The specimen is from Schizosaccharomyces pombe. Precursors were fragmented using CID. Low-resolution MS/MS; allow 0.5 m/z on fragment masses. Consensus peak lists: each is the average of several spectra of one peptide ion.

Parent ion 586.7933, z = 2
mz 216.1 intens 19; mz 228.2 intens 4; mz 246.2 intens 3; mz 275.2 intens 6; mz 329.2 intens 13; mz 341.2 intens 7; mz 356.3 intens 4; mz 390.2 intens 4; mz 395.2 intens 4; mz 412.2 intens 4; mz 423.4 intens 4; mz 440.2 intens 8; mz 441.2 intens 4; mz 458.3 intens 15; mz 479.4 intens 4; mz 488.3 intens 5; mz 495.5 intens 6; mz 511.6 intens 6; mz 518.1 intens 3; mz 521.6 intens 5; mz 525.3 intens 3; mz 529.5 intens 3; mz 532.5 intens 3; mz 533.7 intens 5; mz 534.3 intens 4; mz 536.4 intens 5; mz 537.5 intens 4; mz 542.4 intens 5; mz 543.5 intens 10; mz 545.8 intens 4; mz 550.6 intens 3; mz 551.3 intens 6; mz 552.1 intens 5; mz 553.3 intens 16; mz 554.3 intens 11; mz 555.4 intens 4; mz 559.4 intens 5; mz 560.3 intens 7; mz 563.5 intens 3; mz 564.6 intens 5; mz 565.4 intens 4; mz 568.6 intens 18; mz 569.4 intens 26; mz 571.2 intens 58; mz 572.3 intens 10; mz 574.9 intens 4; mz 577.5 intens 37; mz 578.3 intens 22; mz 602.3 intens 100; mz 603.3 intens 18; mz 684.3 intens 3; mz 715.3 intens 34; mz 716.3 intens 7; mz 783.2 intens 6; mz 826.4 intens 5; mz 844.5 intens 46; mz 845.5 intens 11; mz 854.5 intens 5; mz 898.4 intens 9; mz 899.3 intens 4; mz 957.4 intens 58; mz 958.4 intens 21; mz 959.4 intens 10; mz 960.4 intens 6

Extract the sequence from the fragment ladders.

A precursor at m/z 586.7933 with charge 2+ means a neutral mass of 1171.572 Da.

Stepping through the y ions from the C-terminus, beginning from water plus a proton (19.018):
y2 275.2: +256.2 = a mass that would fit K/Q + K/Q
y3 390.2: +115.0 = D
y5 602.3: +212.1 = possibly D + P, or L/I + V
y6 715.3: +113.0 = L/I
y7 844.5: +129.2 = E
y8 957.4: +112.9 = L/I
Remaining mass between the last y ion and MH+: 215.2 = possibly K/Q + S, or N + T

The b ions, taken from the N-terminus, build up from a proton (1.007):
b2 216.1: +215.1 = possibly K/Q + S, or N + T
b3 329.2: +113.1 = L/I
b4 458.3: +129.1 = E
b5 571.2: +112.9 = L/I
b(n) 898.4: +327.2 = residues left unassigned
Last b ion to MH+ minus water: 256.2 = a mass that would fit K/Q + K/Q

Combined: <215.1>LEL<212.1>D<256.2>. These steps give only the mass of each gap. L = Leu or Ile.

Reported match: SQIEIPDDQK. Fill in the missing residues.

SQ accounts for the 215.1 gap (calc. 215.091).
PD accounts for the 212.1 gap (calc. 212.080).
QK accounts for the 256.2 gap (calc. 256.154).
Whole peptide: calculated 1171.572 Da, measured 1171.572.

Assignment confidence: 99%
Peak identities:
- b(2), 216.1
- y(2), 275.2
- b(3), 329.2
- y(3), 390.2
- b(4)-H2O, 440.2
- b(4), 458.3
- y(4)-NH3, 488.3
- y(9)^2, 543.5
- b(5)-H2O, 553.3
- b(5), 571.2
- b(5) 13C, 572.3
- precursor-H2O^2, 577.5
- y(5), 602.3
- y(5) 13C, 603.3
- y(6), 715.3
- y(6) 13C, 716.3
- y(7)-H2O, 826.4
- y(7), 844.5
- y(7) 13C, 845.5
- b(8), 898.4
- b(8) 13C, 899.3
- y(8), 957.4
- y(8) 13C, 958.4